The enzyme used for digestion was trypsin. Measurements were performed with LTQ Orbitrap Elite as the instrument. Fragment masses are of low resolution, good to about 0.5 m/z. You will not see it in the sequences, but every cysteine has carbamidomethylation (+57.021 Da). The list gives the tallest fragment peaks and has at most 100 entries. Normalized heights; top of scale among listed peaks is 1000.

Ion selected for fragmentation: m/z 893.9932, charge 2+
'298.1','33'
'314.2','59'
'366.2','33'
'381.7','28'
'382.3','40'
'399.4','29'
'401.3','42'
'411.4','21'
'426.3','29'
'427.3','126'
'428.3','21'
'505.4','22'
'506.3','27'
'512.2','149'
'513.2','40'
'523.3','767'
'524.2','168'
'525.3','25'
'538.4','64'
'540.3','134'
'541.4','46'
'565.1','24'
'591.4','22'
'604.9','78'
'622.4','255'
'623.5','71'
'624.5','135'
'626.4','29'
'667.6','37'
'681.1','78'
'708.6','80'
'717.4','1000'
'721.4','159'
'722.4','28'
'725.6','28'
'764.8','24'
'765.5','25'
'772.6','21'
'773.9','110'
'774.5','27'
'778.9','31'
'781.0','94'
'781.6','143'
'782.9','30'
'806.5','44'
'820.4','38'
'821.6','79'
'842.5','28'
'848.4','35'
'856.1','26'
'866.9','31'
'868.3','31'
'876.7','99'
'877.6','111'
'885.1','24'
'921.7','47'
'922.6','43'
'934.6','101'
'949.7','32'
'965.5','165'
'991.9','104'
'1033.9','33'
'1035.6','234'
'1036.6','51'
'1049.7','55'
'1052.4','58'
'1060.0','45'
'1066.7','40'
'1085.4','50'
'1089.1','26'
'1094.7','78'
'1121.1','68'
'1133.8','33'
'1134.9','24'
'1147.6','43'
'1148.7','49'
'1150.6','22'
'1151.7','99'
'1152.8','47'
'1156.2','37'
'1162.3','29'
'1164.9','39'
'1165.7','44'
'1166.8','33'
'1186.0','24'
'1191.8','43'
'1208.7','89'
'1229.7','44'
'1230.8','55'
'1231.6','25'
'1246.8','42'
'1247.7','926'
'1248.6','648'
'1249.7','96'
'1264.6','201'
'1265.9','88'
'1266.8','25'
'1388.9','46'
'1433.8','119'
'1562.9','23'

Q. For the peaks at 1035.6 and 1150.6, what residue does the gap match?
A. A residue mass of 115.0, that of aspartate (D), matches the observed gap of 115.0.

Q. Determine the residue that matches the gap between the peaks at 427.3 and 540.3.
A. The peaks are 113.0 apart, matching leucine or isoleucine (L/I) with residue mass 113.1.

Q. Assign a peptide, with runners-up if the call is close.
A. LLEALPDNTVVVPGHGR
Confidence: 0.99

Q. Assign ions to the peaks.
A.
m/z 1247.7: y12
m/z 523.3: y5
m/z 1248.6: y12 13C
m/z 622.4: y6
m/z 1035.6: y10
m/z 1264.6: b12
m/z 524.2: y5 13C
m/z 721.4: y7
m/z 512.2: a5
m/z 624.5: y12++
m/z 540.3: b5
m/z 427.3: b4
m/z 781.0: y15++
m/z 623.5: y6 13C
m/z 1036.6: y10 13C
m/z 541.4: b5 13C
m/z 1229.7: y12-H2O
m/z 1165.7: b11
m/z 1147.6: b11-H2O
m/z 820.4: y8
m/z 848.4: b8-H2O
m/z 1166.8: b11 13C
m/z 426.3: y4
m/z 722.4: y7 13C
m/z 506.3: y5-NH3
m/z 1150.6: y11
m/z 428.3: b4 13C